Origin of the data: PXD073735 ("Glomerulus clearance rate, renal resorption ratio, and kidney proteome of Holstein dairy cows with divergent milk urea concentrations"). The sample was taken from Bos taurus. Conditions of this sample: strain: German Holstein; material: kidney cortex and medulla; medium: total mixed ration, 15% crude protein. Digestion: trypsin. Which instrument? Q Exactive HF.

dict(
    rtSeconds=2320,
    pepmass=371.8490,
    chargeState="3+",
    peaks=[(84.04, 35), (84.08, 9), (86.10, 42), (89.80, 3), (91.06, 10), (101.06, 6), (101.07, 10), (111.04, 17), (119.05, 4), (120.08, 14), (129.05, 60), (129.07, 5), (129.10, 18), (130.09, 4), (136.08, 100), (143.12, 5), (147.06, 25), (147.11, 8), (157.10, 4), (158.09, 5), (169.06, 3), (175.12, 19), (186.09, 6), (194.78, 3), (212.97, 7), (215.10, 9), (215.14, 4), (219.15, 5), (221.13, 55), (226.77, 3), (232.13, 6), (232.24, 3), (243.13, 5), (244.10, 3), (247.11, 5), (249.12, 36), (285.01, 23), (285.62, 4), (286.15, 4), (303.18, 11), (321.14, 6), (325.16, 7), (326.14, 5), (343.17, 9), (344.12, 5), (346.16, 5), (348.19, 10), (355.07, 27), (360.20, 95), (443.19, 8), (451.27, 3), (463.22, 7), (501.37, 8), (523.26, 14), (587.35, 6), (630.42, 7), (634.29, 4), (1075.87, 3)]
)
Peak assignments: imm. Y 136.08, y3 360.20, a2 221.13, b2 249.12, imm. Q-NH3 84.04, y1 175.12, imm. F 120.08, y4 523.26, y2 303.18, b3 348.19, imm. Q 101.07, y3-NH3 343.17, int. VD 215.10, b4 463.22, int. GQ 186.09, y1-NH3 158.09, y2-NH3 286.15, int. DQ 244.10
Likeliest peptide: TFVDQYGQR, 0.99
PTMs: none; Molecular formula: C49H72N14O16; Monoisotopic mass: 1112.5251 Da; Error: +0.1 ppm; Matched intensity: 54%; Cleavages seen: 7 of 8; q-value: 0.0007; From protein: Calbindin (CALB1, P04467); Position in protein: 60-68